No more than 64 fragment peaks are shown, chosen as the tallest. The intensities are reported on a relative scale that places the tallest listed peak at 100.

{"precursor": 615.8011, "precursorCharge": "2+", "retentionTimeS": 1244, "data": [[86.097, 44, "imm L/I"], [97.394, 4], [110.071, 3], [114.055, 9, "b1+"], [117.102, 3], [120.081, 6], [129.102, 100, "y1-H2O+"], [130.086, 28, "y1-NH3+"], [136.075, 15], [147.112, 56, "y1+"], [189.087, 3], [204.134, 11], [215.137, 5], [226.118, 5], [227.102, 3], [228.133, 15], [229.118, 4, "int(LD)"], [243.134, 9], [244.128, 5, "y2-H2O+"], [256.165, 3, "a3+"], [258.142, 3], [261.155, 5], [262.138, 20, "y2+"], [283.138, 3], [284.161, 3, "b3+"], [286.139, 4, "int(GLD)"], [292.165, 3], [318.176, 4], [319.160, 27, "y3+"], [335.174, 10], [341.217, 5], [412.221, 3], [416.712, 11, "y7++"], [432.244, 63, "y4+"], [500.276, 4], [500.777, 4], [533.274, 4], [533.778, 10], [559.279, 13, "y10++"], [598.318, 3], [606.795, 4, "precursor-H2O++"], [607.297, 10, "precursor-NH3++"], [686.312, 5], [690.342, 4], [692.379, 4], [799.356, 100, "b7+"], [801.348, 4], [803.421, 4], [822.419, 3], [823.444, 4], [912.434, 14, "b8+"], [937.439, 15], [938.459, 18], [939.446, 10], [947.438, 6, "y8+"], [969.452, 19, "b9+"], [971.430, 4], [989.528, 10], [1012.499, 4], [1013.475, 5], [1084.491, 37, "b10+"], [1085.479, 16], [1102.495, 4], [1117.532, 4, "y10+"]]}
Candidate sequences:
#1 [Acetyl]-AGLDREDIGDK - 99%
PTMs: acetylation on the N-terminus | Monoisotopic mass: 1229.5888 Da | Mass error: -0.9 ppm | Explained intensity: 70% | Measured neutral mass: 1229.588 Da | Order taken from the database: G2-L3, R5-D7

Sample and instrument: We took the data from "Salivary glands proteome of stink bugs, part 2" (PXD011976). Sample organism: Nezara viridula. The sample: material: salivary glands; sex and stage: mature female; extract: soluble protein extract, trypsin digest. Protease: trypsin. Instrument used: Q Exactive Plus.